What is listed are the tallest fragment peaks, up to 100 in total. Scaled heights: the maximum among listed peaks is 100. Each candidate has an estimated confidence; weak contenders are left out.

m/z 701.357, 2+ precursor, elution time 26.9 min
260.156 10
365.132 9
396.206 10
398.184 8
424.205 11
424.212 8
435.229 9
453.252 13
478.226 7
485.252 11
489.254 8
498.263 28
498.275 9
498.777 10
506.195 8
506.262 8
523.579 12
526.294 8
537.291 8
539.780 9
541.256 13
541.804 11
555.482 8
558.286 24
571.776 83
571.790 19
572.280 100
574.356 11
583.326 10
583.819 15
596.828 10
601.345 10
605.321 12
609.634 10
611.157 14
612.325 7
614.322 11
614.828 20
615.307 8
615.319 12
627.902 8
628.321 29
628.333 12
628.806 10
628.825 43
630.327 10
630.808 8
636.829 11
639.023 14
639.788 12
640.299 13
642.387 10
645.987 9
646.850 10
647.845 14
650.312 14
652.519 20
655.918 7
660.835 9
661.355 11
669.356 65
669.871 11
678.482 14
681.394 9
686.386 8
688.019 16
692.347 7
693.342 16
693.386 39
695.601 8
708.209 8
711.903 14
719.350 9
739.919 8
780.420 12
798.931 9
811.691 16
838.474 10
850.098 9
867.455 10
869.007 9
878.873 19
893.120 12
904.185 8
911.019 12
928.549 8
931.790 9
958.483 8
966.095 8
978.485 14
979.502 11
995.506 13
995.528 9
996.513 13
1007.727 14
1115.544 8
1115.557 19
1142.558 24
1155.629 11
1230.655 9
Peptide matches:
  [Acetyl]-MLHLRSSQM[Oxidation]LQ (99%)
Mods: acetylation on the N-terminus and oxidation on M9
Theoretical neutral mass: 1400.6904 Da
Explained intensity: 42%
Cleavages seen: 10 of 10
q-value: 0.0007
Protein: Glycine N-acyltransferase-like protein (Gm4952, Q5FW57)
Position in protein: 1-11
Observed mass: 1400.699 Da
Peak labels:
260.156 → y2+
978.485 → y8+
1115.557 → y9+
558.286 → y9++
614.828 → y10++
424.205 → b3+
537.291 → b4+
693.386 → b5+
780.420 → b6+
867.455 → b7+
995.506 → b8+
498.263 → b8++
1142.558 → b9+
571.776 → b9++
628.321 → b10++
489.254 → b8-H2O++
396.206 → a3+
669.356 → precursor-CH4SO++
692.347 → precursor-H2O++
572.280 → b9++ M+1
628.825 → b10++ M+1
996.513 → b8+ M+1

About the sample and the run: organism=Mus musculus. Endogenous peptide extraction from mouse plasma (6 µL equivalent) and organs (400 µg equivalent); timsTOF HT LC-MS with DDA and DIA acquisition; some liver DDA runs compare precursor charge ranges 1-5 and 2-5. Experimental condition: material: liver; extract: endogenous peptide extract. The analysis was done without digesting the sample with a protease. Run on timsTOF HT.